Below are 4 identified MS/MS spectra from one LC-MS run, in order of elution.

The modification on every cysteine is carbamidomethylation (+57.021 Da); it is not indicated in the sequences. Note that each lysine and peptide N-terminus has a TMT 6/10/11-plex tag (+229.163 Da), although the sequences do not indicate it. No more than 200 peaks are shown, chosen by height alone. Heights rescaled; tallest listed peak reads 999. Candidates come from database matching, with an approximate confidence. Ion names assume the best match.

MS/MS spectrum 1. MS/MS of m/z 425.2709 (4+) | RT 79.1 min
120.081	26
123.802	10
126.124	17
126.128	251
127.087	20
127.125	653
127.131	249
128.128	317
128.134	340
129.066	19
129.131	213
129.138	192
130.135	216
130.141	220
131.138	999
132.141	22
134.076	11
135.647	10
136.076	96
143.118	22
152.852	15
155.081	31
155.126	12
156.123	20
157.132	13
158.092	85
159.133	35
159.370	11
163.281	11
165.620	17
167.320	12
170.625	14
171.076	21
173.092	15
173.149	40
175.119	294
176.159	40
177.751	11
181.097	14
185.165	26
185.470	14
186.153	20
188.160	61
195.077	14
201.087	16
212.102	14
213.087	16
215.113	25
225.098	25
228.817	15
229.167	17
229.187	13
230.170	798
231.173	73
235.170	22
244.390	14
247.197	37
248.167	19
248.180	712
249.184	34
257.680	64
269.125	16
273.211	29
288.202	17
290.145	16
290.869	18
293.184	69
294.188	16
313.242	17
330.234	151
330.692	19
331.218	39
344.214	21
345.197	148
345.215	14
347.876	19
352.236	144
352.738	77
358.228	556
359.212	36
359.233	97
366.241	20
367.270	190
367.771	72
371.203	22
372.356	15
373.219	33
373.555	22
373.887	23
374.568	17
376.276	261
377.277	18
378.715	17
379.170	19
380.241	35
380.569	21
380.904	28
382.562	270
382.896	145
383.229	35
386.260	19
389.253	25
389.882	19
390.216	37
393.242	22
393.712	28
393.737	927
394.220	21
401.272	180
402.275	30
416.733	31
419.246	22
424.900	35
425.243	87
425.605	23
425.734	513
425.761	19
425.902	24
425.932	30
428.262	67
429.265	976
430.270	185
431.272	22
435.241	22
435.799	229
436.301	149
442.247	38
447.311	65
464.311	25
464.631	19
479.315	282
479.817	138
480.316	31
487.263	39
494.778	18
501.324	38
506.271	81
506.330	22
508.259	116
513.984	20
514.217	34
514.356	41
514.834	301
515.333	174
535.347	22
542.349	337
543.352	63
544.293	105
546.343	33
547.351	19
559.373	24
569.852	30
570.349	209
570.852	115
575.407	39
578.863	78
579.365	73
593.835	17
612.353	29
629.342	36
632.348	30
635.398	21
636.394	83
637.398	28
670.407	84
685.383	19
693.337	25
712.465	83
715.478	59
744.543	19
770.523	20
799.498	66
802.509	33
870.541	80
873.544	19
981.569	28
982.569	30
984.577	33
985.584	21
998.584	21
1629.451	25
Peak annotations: y1 +K = 376.276 | y2^2+ +K = 367.270 | y3^2+ +H = 435.799 | y3^3+ = 290.869 | y4^2+ +S = 479.315 | y5^2+ +A = 514.834 | y6^2+ +Q = 578.863 | b1 +Q = 358.228 | b2 +A = 429.265 | b3 +I = 542.349 | b4 +Q = 670.407 | y6-H2O^2+ = 569.852 | y6-NH3^2+ = 570.349 | a1 = 330.234 | a2 = 401.272 | a3 = 514.356 | whole tag = 230.170 | tag reporter = 126.124 | tag reporter = 126.128 | tag reporter = 127.125 | tag reporter = 127.131 | tag reporter = 128.128 | tag reporter = 128.134 | tag reporter = 129.131 | tag reporter = 129.138 | tag reporter = 130.135 | tag reporter = 130.141 | tag reporter = 131.138 | tag reporter M+1 = 132.141 | whole tag M+1 = 231.173 | b1 M+1 = 359.233 | y2^2+ M+1 = 367.771 | y1 M+1 = 377.277 | a2 M+1 = 402.275 | b2 M+1 = 430.270 | b2 M+2 = 431.272 | y3^2+ M+1 = 436.301 | y4^2+ M+1 = 479.817 | y4^2+ M+2 = 480.316 | y5^2+ M+1 = 515.333 | b3 M+1 = 543.352 | y6-NH3^2+ M+1 = 570.852 | y6^2+ M+1 = 579.365
Candidate peptides:
* QAIQASHKK: 99%
Monoisotopic mass: 1697.0557 Da; Backbone bonds with an ion: 8 of 8

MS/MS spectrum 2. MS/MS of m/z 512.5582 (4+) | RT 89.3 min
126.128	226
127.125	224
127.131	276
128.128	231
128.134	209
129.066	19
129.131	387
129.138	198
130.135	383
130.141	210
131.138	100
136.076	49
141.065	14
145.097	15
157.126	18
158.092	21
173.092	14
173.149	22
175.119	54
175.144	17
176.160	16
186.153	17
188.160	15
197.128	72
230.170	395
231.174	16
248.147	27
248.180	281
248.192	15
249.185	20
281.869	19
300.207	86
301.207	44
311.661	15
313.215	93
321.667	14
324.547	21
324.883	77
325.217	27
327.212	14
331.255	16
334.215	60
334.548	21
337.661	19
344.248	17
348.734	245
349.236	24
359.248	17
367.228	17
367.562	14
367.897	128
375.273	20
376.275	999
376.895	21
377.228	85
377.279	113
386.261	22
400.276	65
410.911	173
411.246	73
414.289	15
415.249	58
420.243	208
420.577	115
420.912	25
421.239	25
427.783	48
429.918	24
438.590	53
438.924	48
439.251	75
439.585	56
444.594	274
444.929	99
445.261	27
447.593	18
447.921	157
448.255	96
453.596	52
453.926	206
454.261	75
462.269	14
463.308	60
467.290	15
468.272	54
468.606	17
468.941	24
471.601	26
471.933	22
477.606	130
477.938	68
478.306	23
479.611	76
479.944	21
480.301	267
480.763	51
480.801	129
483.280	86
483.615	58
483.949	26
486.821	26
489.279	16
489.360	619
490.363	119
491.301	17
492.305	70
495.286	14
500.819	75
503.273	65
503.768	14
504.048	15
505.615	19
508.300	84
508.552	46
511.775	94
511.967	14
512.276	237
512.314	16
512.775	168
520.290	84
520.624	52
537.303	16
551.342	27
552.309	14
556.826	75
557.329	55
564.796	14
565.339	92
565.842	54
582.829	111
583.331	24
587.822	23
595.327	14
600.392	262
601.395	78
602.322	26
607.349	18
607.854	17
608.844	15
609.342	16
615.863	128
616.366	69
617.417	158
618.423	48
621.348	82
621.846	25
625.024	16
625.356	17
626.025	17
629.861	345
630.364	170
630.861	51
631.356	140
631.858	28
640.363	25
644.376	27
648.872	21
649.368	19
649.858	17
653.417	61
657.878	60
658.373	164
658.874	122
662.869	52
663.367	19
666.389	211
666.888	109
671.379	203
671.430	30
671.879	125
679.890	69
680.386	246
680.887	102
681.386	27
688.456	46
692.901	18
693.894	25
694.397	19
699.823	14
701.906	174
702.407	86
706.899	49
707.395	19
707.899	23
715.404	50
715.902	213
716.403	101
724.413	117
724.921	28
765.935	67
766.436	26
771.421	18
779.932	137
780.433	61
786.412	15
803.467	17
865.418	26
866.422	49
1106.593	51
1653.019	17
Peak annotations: y1 +K = 376.275 | y2 +L = 489.360 | y3 +Q = 617.417 | y4 +A = 688.456 | b4^2+ = 500.819 | b4^3+ = 334.215 | b5^2+ +E = 565.339 | b5^3+ = 377.228 | b6^2+ +E = 629.861 | b6^3+ = 420.243 | b7^2+ +T = 680.386 | b7^3+ = 453.926 | b8^2+ +A = 715.902 | b8^3+ = 477.606 | b9^2+ +Q = 779.932 | b9^3+ = 520.290 | y1-NH3 = 359.248 | y3-NH3 = 600.392 | y4-NH3 = 671.430 | b3-NH3^2+ = 427.783 | b4-NH3^2+ = 492.305 | b5-NH3^2+ = 556.826 | b6-NH3^2+ = 621.348 | b7-H2O^2+ = 671.379 | b8-H2O^2+ = 706.899 | b9-NH3^2+ = 771.421 | p-NH3^4+ = 508.300 | internal TA-CO = 145.097 | internal TA = 173.092 | whole tag = 230.170 | tag reporter = 126.128 | tag reporter = 127.125 | tag reporter = 127.131 | tag reporter = 128.128 | tag reporter = 128.134 | tag reporter = 129.131 | tag reporter = 129.138 | tag reporter = 130.135 | tag reporter = 130.141 | tag reporter = 131.138 | whole tag M+1 = 231.174 | b4^3+ M+1 = 334.548 | y1 M+1 = 377.279 | b6^3+ M+1 = 420.577 | b6^3+ M+2 = 420.912 | b7^3+ M+1 = 454.261 | b8^3+ M+1 = 477.938 | y2 M+1 = 490.363 | p-NH3^4+ M+1 = 508.552 | b9^3+ M+1 = 520.624 | b5-NH3^2+ M+1 = 557.329 | b5^2+ M+1 = 565.842 | y3-NH3 M+1 = 601.395 | y3 M+1 = 618.423 | b6-NH3^2+ M+1 = 621.846 | b6^2+ M+1 = 630.364 | b6^2+ M+2 = 630.861 | b7-H2O^2+ M+1 = 671.879 | b7^2+ M+1 = 680.887 | b7^2+ M+2 = 681.386 | b8-H2O^2+ M+1 = 707.395 | b8-H2O^2+ M+2 = 707.899 | b8^2+ M+1 = 716.403 | b9^2+ M+1 = 780.433
Candidate peptides:
* RKQEEETAQLK: 98%
Monoisotopic mass: 2046.2042 Da; Backbone bonds with an ion: 7 of 10

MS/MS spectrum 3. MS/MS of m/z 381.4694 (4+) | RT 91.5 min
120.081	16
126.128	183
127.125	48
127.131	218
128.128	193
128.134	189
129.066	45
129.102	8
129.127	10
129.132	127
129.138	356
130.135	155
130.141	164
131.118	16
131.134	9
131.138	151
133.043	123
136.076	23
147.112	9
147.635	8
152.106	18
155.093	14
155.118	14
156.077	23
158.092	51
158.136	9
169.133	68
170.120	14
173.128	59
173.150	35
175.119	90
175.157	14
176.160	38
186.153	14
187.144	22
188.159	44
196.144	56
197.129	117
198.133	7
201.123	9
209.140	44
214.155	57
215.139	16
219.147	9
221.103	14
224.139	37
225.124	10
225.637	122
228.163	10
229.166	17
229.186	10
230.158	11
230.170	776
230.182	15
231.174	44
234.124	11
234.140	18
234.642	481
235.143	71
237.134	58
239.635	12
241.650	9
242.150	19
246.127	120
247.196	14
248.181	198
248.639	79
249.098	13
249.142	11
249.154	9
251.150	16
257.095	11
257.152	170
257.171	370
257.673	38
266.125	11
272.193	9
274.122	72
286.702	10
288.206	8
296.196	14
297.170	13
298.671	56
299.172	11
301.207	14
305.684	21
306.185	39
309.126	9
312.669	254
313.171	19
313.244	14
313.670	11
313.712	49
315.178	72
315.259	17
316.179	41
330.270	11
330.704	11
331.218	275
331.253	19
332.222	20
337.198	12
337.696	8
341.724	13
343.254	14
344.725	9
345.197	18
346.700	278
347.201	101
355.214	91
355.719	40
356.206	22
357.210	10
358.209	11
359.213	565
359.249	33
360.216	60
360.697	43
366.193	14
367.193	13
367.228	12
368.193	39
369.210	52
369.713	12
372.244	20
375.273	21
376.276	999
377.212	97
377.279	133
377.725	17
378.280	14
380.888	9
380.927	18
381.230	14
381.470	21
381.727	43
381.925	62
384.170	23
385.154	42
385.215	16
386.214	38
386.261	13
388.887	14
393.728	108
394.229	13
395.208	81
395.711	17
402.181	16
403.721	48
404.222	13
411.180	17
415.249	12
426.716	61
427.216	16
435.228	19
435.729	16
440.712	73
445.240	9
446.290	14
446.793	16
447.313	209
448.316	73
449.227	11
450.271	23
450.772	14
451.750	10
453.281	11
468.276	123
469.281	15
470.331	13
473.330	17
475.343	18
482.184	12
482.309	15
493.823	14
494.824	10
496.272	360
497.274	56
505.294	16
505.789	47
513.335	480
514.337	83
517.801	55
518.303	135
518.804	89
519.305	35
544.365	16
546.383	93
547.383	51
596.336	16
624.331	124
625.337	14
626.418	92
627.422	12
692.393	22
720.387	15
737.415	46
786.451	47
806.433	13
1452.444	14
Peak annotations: y1 +K = 376.276 | y2 +H = 513.335 | y2^2+ = 257.171 | y3 +I = 626.418 | y3^2+ = 313.712 | y4 +C = 786.451 | y4^2+ = 393.728 | y5^2+ +I = 450.271 | y5^4+ = 225.637 | y7^3+ +HQ = 388.887 | b1 +E = 359.213 | b2 +H = 496.272 | b2^2+ = 248.639 | b3 +Q = 624.331 | b3^2+ = 312.669 | b4 +I = 737.415 | b4^2+ = 369.210 | b5^2+ +C = 449.227 | y1-NH3 = 359.249 | y4-NH3^2+ = 385.215 | y6-NH3^2+ = 505.789 | b2-H2O^2+ = 239.635 | b4-NH3 = 720.387 | b4-NH3^2+ = 360.697 | b5-NH3^2+ = 440.712 | a1 = 331.218 | a2 = 468.276 | a3 = 596.336 | p-NH3^4+ = 377.212 | p^4+ = 381.470 | internal QI-CO = 214.155 | internal QI = 242.150 | internal IC-CO = 246.127 | internal IH = 251.150 | internal HQ = 266.125 | internal IC = 274.122 | internal QIC = 402.181 | internal CIH = 411.180 | imm C(cam) = 133.043 | whole tag = 230.170 | tag reporter = 126.128 | tag reporter = 127.125 | tag reporter = 127.131 | tag reporter = 128.128 | tag reporter = 128.134 | tag reporter = 129.127 | tag reporter = 129.132 | tag reporter = 129.138 | tag reporter = 130.135 | tag reporter = 130.141 | tag reporter = 131.134 | tag reporter = 131.138 | whole tag M+1 = 231.174 | b2^2+ M+1 = 249.142 | y2^2+ M+1 = 257.673 | b3^2+ M+1 = 313.171 | b3^2+ M+2 = 313.670 | a1 M+1 = 332.222 | b1 M+1 = 360.216 | b4^2+ M+1 = 369.713 | y1 M+1 = 377.279 | y1 M+2 = 378.280 | y4^2+ M+1 = 394.229 | y5^2+ M+1 = 450.772 | a2 M+1 = 469.281 | b2 M+1 = 497.274 | y2 M+1 = 514.337 | b3 M+1 = 625.337 | y3 M+1 = 627.422
Candidate peptides:
* EHQICIHK: 99%
Monoisotopic mass: 1521.8492 Da; Backbone bonds with an ion: 7 of 7

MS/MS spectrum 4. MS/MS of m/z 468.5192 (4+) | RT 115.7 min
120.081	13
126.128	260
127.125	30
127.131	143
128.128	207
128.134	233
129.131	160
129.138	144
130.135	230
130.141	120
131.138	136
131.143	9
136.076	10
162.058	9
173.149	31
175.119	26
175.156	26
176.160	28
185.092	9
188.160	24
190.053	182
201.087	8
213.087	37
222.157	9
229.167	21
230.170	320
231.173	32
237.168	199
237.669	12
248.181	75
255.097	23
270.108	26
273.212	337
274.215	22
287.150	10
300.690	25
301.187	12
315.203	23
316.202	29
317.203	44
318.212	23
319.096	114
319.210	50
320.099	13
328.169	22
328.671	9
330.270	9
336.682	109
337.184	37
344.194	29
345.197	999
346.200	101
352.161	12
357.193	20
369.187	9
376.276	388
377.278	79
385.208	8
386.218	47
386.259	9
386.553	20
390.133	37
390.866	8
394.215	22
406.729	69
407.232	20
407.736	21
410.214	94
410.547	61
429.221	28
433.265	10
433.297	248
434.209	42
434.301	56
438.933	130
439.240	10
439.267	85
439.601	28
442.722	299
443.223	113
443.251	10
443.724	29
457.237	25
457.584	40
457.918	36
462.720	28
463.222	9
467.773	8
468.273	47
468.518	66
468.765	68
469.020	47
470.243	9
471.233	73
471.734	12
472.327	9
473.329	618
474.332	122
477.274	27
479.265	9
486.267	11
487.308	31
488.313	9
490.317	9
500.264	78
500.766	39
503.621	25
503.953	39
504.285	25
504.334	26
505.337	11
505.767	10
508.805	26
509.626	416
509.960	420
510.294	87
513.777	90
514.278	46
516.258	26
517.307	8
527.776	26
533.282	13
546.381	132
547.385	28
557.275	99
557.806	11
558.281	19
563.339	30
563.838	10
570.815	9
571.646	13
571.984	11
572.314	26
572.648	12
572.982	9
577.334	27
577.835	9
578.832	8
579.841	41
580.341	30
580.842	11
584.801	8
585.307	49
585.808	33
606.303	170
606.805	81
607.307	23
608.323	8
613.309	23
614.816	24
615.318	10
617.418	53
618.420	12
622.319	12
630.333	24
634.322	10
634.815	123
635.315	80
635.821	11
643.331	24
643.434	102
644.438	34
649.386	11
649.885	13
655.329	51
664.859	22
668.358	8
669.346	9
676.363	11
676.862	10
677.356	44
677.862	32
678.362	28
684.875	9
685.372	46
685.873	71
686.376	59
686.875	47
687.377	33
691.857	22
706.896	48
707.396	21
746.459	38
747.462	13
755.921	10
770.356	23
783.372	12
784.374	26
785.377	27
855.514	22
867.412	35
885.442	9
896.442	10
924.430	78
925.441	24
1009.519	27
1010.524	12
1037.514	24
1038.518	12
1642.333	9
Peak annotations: y1 +K = 376.276 | y2 +P = 473.329 | y2^2+ = 237.168 | y4 +GL = 643.434 | y6 +PD = 855.514 | y8^2+ +FR = 579.841 | y9^3+ +R = 438.933 | y10^3+ +D = 477.274 | y11^3+ +P = 509.626 | b1 +D = 345.197 | b3 +PD = 557.275 | b4^2+ +R = 357.193 | b8^2+ = 614.816 | b8^3+ = 410.214 | b9^2+ +G = 643.331 | b9^3+ = 429.221 | y9-NH3^2+ = 649.386 | y10-NH3^2+ = 706.896 | b6-NH3^2+ = 500.264 | b8-NH3^2+ = 606.303 | b9-H2O^2+ = 634.322 | b9-NH3^2+ = 634.815 | a1 = 317.203 | p^4+ = 468.518 | internal PD-CO = 185.092 | internal PD = 213.087 | internal PDG = 270.108 | internal PDR = 369.187 | internal PDRF = 516.258 | imm F = 120.081 | whole tag = 230.170 | tag reporter = 126.128 | tag reporter = 127.125 | tag reporter = 127.131 | tag reporter = 128.128 | tag reporter = 128.134 | tag reporter = 129.131 | tag reporter = 129.138 | tag reporter = 130.135 | tag reporter = 130.141 | tag reporter = 131.138 | tag reporter = 131.143 | whole tag M+1 = 231.173 | y2^2+ M+1 = 237.669 | b1 M+1 = 346.200 | y1 M+1 = 377.278 | b8^3+ M+1 = 410.547 | y9^3+ M+1 = 439.267 | y9^3+ M+2 = 439.601 | p^4+ M+1 = 468.765 | p^4+ M+2 = 469.020 | y2 M+1 = 474.332 | b6-NH3^2+ M+1 = 500.766 | y11^3+ M+1 = 509.960 | y11^3+ M+2 = 510.294 | b3 M+1 = 558.281 | y8^2+ M+1 = 580.341 | y8^2+ M+2 = 580.842 | b8-NH3^2+ M+1 = 606.805 | b8-NH3^2+ M+2 = 607.307 | b8^2+ M+1 = 615.318 | b9-NH3^2+ M+1 = 635.315 | b9-NH3^2+ M+2 = 635.821 | y4 M+1 = 644.438 | y9-NH3^2+ M+1 = 649.885 | y10-NH3^2+ M+1 = 707.396
Candidate peptides:
* DPDRFRPDGLPK: 99%
Monoisotopic mass: 1870.0467 Da; Backbone bonds with an ion: 9 of 11

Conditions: In terms of species, the sample is from Homo sapiens. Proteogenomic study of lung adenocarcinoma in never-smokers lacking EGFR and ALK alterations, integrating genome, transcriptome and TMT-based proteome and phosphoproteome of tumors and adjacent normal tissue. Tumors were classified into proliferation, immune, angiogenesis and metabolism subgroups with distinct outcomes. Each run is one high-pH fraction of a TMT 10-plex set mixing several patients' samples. Sample conditions: material: lung tissue; clinical group: never-smoker lung adenocarcinoma without EGFR or ALK alteration; extract: tryptic peptides, high-pH reversed-phase fraction, global proteome; fraction: 17. The enzyme used for digestion was trypsin. For these measurements the instrument was Q Exactive and fragmentation was done by HCD.